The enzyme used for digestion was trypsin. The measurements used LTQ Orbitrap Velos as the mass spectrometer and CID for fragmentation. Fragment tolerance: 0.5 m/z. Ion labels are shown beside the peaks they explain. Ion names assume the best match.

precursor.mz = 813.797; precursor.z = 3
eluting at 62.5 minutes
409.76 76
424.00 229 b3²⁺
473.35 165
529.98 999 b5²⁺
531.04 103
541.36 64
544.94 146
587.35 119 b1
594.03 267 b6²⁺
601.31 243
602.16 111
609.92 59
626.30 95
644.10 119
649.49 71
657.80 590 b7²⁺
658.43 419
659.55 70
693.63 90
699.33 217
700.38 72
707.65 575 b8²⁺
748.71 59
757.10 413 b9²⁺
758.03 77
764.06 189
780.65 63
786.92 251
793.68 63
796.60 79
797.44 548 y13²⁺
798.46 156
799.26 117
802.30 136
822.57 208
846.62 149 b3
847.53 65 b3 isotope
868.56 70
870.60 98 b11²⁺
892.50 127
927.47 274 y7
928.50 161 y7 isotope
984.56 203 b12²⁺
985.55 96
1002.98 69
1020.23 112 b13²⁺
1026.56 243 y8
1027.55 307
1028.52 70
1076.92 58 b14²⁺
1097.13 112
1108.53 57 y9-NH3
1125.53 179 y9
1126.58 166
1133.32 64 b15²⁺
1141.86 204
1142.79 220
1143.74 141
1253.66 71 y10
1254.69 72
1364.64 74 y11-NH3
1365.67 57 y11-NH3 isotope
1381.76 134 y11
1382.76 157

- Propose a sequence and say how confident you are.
  - [TMT6plex]-K[TMT6plex]MQPDQQVVINC[Nethylmaleimide]AIIR, probability 99%

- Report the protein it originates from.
  Vasodilator-stimulated phosphoprotein (Vasp, P70460), residues 53 to 68.

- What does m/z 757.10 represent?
  The peak at m/z 757.10 comes from b9²⁺, that is, the first 9 residues (KMQPDQQVV), charge 2+.